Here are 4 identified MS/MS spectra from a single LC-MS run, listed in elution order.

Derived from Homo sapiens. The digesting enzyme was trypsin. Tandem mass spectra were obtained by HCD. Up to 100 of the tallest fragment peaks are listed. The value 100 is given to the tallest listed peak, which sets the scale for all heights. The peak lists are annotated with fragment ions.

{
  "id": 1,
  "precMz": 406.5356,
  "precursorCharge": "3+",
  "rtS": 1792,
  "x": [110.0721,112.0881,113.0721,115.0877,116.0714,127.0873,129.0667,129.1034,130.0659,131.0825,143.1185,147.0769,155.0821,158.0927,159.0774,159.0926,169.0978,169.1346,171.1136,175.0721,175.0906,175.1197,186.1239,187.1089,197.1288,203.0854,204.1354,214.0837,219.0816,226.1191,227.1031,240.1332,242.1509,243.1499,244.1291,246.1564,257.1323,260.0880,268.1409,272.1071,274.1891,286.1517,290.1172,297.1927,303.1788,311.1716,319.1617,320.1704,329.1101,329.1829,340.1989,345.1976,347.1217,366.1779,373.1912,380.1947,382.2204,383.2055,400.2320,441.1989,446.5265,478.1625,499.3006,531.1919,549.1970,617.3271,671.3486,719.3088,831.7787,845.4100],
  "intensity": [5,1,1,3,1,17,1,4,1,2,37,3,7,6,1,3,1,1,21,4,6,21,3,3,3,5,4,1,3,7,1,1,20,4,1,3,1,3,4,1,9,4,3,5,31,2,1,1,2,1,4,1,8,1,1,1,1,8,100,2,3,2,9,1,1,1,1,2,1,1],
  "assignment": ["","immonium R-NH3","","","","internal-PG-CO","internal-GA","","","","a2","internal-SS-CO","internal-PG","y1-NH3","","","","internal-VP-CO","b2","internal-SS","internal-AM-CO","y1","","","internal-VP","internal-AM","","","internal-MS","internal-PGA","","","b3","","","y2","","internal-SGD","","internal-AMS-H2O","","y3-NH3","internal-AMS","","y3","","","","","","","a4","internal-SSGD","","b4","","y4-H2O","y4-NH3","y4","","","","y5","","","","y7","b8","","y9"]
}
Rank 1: AVAMSSGDVPGAR
Confidence: near certain, 99%
Intensity explained: 80%; Organism: Homo sapiens; Observed mass: 1216.585 Da; Residues whose order the peaks leave open: A1-V2, G7-D8

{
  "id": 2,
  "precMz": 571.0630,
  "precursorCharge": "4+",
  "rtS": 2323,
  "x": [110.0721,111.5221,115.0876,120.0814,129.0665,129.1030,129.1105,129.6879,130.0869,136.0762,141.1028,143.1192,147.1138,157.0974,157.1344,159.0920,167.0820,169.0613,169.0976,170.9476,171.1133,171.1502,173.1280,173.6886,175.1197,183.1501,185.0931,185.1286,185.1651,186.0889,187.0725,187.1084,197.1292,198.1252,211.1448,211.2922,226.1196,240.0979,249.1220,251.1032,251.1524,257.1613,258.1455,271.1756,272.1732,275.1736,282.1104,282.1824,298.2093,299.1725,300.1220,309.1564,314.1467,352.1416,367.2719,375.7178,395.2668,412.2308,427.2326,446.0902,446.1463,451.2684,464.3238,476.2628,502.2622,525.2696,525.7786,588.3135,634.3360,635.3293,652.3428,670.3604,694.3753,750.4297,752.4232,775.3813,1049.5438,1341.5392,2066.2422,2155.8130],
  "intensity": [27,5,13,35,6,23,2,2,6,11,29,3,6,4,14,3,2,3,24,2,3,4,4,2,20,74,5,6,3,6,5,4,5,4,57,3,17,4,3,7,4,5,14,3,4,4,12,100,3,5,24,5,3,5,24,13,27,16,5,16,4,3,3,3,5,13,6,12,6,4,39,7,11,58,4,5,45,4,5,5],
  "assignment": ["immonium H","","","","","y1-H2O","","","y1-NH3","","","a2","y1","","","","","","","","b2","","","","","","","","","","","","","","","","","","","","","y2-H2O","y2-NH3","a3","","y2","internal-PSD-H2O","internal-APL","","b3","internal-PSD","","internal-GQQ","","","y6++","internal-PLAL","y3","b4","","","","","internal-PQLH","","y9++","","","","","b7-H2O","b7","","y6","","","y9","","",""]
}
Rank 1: LGQQGSVPAPLALPSDPQLHQK
Confidence: very likely, 90%
Intensity explained: 47%; Organism: Homo sapiens; Observed mass: 2280.223 Da; Residues whose order the peaks leave open: L1-G2, G5-V7, P8-L13, P14-D16, P17-L19

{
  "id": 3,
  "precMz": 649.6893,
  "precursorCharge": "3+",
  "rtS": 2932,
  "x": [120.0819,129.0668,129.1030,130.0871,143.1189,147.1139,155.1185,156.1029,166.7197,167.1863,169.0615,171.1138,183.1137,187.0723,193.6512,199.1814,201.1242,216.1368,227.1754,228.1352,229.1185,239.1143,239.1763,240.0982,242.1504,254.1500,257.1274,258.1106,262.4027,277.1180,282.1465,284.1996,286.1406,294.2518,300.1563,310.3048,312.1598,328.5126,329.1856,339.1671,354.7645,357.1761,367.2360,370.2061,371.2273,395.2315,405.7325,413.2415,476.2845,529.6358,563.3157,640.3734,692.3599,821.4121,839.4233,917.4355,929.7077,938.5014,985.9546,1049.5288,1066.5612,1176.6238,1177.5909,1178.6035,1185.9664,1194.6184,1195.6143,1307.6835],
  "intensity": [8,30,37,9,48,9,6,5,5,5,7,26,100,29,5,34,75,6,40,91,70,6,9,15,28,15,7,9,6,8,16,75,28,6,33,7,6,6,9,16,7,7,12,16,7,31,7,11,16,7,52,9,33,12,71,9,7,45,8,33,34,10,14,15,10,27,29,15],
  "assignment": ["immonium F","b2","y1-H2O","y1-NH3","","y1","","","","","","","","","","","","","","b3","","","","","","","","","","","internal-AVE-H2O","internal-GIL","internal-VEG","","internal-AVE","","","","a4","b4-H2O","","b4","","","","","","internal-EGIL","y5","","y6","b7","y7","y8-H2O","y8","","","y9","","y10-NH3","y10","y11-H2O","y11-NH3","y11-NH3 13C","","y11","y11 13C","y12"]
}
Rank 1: GAVEGILIQQVFESGGSKK
Confidence: near certain, 99%
Intensity explained: 53%; Organism: Homo sapiens; Observed mass: 1946.046 Da; Residues whose order the peaks leave open: G1-A2, G5-L7, G15-K18

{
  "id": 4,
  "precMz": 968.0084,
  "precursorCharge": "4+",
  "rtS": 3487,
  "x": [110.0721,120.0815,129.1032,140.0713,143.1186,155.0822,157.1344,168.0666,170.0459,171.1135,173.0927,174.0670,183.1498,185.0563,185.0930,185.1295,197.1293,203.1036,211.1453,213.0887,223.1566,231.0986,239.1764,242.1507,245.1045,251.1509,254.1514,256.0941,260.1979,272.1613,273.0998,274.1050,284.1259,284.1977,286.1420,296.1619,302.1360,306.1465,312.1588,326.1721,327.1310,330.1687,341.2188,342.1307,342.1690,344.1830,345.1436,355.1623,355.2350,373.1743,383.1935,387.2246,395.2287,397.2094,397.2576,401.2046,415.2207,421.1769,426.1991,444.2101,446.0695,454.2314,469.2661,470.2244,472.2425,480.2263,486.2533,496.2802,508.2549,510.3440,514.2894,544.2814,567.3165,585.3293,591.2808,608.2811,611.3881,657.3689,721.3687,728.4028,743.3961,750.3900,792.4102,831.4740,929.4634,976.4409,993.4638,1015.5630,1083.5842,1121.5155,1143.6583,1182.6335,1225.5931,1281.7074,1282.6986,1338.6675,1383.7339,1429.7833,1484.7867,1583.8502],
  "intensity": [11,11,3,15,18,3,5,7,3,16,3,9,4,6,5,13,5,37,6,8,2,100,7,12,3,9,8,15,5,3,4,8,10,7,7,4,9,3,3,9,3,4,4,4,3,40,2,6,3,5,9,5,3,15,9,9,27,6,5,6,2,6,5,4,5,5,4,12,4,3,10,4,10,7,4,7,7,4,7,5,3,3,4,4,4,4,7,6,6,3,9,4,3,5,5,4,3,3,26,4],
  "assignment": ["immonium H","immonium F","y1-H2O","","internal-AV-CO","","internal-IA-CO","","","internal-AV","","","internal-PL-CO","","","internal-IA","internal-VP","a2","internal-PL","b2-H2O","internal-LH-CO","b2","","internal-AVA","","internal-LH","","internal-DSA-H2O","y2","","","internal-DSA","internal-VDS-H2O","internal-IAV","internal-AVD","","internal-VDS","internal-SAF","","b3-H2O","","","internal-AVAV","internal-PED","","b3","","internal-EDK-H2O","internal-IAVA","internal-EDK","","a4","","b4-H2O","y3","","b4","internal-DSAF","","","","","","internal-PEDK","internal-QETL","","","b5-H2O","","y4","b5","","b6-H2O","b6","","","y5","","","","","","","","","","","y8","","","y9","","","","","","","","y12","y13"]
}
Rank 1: TEIAVAVDSAFPLLHALADHDVVPEDKFQETLHLK
Confidence: very likely, 90%
Intensity explained: 69%; Organism: Homo sapiens; Observed mass: 3868.004 Da; Residues whose order the peaks leave open: T1-E2, V7-V22, P24-D26, F28-E30, L34-K35